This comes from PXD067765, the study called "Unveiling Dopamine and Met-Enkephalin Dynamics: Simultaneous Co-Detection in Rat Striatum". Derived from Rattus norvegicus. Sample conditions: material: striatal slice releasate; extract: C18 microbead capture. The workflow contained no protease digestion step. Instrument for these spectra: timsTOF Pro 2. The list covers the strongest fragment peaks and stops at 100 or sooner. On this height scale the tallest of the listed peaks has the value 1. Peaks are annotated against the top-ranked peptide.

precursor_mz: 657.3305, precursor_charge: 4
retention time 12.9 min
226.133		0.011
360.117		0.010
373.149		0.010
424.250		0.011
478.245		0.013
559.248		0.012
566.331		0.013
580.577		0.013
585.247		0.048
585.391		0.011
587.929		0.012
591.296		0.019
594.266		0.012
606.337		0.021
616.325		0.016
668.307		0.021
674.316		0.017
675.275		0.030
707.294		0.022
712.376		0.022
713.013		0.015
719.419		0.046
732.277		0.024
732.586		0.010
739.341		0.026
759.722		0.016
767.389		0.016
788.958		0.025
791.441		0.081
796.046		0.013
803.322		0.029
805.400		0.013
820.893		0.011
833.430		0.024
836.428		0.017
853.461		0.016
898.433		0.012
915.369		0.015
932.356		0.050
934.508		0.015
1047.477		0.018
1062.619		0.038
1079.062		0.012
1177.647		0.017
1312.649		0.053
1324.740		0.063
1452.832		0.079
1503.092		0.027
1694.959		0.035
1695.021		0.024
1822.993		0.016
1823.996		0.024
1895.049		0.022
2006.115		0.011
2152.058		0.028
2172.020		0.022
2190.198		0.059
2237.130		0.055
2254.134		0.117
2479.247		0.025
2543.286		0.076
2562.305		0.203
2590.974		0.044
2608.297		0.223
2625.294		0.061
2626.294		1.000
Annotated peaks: y4 at 478.245, y5 at 606.337, y6 at 719.419, y7^2 at 424.250, y9 at 1062.619, y10 at 1177.647, y11 at 1324.740, y12 at 1452.832, y13^2 at 791.441, y14 at 1694.959, y15 at 1823.996, y16 at 1895.049, y18^2 at 1079.062, y19 at 2254.134, b5 at 585.247, b6 at 732.277, b7 at 803.322, b8 at 932.356, b17^3 at 674.316, b19^3 at 759.722, b21^3 at 836.428, y19-NH3 at 2237.130, y21-H2O at 2479.247, prec at 2626.294, PDM[+15.9949] internal at 360.117
Best candidate: [+42.0106]-SDKPDM[+15.9949]AEIEKFDKSKLKKTET
Conf.: very high, 99%
Mods: acetylation on the N-terminus and oxidation on M6; Calculated monoisotopic mass: 2625.3207 Da; Precursor error: -10.6 ppm; Explained intensity: 59%; Bonds covered: 17 of 21; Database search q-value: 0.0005; Taxon: Rattus norvegicus; Measured neutral mass: 2625.293 Da